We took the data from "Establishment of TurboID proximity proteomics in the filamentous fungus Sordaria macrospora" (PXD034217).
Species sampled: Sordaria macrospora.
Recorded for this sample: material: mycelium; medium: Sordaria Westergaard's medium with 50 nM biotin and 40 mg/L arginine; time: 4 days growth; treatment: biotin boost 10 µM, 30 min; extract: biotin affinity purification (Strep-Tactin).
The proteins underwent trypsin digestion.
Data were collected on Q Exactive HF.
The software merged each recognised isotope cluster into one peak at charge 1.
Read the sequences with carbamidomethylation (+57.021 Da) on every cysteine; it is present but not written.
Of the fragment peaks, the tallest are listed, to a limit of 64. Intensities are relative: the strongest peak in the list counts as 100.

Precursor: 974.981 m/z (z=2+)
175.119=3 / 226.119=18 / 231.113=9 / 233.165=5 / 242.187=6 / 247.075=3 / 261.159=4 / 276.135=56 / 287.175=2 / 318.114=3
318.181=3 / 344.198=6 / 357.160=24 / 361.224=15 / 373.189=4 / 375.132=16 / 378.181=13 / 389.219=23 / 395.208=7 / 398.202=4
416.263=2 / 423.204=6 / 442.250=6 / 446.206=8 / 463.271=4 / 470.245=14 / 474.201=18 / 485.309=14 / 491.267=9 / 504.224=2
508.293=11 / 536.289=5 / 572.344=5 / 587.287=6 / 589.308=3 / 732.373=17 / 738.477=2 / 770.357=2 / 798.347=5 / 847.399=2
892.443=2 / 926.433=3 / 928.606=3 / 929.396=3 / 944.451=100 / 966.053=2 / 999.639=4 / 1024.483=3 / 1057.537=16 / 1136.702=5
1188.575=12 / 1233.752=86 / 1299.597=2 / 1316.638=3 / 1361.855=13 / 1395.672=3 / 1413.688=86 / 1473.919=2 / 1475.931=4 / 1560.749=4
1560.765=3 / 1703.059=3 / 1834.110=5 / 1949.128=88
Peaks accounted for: 226.119: int(PQ), 233.165: int(FL-CO), 242.187: y2-H2O+, 261.159: int(FL), 276.135: b3+, 357.160: int(PQM), 361.224: a4+, 373.189: int(FPQ), 389.219: b4+, 470.245: int(PQMI), 485.309: y5+, 508.293: a5+, 536.289: b5+, 572.344: y6+, 732.373: y7+, 847.399: y8+, 892.443: b8+, 926.433: y9-H2O+, 944.451: y9+, 1057.537: y10+, 1188.575: y11+, 1316.638: y12+, 1395.672: y13-H2O+, 1413.688: y13+, 1560.749: y14+
Proposed sequence: GAFLFPQMIPDCSPAGLK (very likely)
Formula: C89H137N21O24S2 | Monoisotopic mass: 1947.9587 Da | Intensity explained: 55% | Bond coverage: 11 of 17 | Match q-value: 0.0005 | Observed mass: 1947.947 Da | Residues whose order the peaks leave open: G1-F3, P14-K18